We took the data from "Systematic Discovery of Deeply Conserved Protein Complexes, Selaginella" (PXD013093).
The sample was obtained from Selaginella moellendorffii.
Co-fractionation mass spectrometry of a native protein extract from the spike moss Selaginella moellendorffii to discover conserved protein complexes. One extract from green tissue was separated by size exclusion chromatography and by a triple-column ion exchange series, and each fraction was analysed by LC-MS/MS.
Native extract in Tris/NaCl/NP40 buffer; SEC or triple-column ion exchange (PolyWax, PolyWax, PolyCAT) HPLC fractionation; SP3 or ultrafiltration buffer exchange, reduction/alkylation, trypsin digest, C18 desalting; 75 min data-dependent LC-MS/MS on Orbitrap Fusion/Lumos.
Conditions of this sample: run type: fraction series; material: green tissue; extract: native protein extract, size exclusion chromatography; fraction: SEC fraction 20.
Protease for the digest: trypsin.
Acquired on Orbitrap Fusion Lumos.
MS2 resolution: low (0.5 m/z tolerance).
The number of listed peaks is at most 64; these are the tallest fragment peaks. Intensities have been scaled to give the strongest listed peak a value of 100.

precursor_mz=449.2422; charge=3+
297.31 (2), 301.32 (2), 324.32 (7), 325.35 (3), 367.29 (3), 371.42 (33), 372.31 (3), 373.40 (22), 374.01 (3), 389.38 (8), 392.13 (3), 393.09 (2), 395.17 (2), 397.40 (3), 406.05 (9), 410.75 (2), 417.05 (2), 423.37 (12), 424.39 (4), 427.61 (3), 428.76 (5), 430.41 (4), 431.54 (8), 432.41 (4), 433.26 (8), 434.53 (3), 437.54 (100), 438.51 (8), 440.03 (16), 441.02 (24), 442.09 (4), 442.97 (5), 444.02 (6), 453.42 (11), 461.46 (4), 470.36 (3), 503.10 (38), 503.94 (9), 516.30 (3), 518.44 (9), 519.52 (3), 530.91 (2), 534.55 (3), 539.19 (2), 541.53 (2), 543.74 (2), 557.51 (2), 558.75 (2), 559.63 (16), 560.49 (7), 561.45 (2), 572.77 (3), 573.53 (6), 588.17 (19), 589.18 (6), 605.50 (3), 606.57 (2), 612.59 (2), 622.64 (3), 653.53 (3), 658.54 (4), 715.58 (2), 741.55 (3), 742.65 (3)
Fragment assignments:
389.38 → y3
518.44 → y4
605.50 → y5
453.42 → y7^2
503.10 → y8^2
559.63 → y9^2
373.40 → y9^3
741.55 → b6
371.42 → b6^2
423.37 → b4-18
406.05 → b7-18^2
424.39 → b4-18+i
519.52 → y4+i
Call: EVIVHYSETLR
Match probability: 0.95
Modified residues: none | Molecular formula: C60H96N16O19 | Intensity explained: 34% | Bond coverage: 6 of 10 | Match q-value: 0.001 | Protein: Cyanate lyase C-terminal domain-containing protein (SELMODRAFT_49133, D8SNC7) | Residues: 90-100